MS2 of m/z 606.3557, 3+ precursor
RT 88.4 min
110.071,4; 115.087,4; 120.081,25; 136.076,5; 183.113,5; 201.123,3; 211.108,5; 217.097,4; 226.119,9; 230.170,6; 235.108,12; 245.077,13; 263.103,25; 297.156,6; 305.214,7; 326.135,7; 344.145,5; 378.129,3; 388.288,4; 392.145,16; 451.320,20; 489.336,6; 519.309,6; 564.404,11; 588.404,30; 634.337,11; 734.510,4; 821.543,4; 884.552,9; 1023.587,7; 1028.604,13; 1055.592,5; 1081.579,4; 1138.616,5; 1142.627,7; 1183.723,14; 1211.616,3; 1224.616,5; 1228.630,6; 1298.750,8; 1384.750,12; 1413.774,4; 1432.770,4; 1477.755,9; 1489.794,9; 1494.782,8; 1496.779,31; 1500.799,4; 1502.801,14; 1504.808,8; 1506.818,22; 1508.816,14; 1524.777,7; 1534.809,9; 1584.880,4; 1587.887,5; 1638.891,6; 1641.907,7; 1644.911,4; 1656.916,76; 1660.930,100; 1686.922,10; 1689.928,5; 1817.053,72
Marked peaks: no ion series assigned
Rank 1: no confident match
Precursor neutral mass: 1816.045 Da

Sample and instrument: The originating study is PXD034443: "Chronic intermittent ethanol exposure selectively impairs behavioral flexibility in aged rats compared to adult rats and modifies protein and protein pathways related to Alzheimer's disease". The sample material stems from Rattus norvegicus. Recorded for this sample: material: hippocampus; time: young adult (8 weeks old at start); tmt mix: ethanol gavage and water gavage rats; fraction: 22. The proteins were cleaved with trypsin. Acquisition was done on Q Exactive HF.